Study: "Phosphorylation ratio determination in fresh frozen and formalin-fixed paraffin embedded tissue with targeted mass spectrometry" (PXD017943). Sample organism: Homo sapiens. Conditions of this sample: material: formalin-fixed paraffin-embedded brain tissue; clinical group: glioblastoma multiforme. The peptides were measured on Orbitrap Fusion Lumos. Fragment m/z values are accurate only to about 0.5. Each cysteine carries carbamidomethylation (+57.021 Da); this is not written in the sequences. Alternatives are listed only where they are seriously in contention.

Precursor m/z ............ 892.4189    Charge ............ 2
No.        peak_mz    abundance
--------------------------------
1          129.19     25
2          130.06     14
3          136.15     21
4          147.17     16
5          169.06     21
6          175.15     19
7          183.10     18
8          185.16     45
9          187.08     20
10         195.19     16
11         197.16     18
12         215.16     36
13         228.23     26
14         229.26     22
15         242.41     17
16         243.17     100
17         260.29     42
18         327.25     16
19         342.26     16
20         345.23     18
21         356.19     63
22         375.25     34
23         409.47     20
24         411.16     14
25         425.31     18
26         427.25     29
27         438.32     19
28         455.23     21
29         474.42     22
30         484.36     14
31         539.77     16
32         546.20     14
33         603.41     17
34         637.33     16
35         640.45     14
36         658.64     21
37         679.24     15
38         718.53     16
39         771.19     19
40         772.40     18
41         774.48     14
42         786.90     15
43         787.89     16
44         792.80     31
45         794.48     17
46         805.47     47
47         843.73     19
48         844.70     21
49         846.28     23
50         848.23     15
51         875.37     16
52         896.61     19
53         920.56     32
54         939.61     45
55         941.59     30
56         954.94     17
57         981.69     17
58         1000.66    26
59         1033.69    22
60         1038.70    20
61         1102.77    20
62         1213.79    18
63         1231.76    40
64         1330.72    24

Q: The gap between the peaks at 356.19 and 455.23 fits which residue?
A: The difference is 99.04, which corresponds to valine (V), residue mass 99.07.

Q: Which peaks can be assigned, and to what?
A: {"y1+": 147.17, "y2+": 260.29, "y3+": 375.25, "y4+": 474.42, "y5+": 603.41, "y6+": 718.53, "y7+": 805.47, "y8+": 920.56, "y9+": 1033.69, "b2+": 243.17, "b3+": 356.19, "b4+": 455.23, "y1-H2O+": 129.19, "y10-H3PO4+": 1102.77, "y11-H3PO4+": 1231.76, "y12-H3PO4+": 1330.72, "a2+": 215.16, "a4+": 427.25, "precursor-H3PO4++": 843.73}

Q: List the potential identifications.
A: LELVES[+79.9663]LDSDEVDLK - 99%

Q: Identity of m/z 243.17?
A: It is b2+ at m/z 243.17: the first 2 residues (LE), charge 1+.